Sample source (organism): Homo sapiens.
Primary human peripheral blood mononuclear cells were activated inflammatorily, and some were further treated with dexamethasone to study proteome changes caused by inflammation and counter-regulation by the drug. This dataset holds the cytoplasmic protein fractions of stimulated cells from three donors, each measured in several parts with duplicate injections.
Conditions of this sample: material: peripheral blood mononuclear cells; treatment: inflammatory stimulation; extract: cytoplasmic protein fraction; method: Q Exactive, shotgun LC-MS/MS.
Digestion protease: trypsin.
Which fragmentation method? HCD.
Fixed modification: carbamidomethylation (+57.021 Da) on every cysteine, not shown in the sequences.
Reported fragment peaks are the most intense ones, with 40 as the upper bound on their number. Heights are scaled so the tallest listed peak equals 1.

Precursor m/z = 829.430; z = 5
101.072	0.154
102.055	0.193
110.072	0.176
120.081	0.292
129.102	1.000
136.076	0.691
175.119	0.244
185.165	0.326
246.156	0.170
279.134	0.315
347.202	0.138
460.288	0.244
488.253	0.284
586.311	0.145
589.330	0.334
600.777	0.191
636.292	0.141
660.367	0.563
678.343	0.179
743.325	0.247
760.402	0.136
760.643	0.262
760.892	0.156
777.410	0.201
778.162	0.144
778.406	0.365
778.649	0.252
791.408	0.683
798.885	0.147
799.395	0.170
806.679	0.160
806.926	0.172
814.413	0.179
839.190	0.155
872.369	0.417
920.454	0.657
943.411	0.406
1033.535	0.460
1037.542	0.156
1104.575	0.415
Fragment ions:
mz,ion
175.12,y1 +R
246.16,y2 +A
347.20,y3 +T
460.29,y4 +L
589.33,y5 +E
660.37,y6 +A
791.41,y7 +M
920.45,y8 +E
1033.54,y9 +L
1104.58,y10 +A
743.33,b6
872.37,b7 +E
943.41,b8 +A
600.78,b10^2 +KE
636.29,b11^2 +A
102.06,a1
101.07,Imm-Q
Peptide: ERQEAEEAKEALLQASRDQKKTQEQLALEMAELTAR as its M+1 isotope, 90%
Modifications: none; Chemical formula: C172H293N53O63S; Matched intensity: 48%; Protein match: Moesin (MSN, P26038); Protein's organism: Homo sapiens; Observed mass: 4142.114 Da (M+1 peak); Stretches of unproven order: E1-E6, K9-E10, L12-L26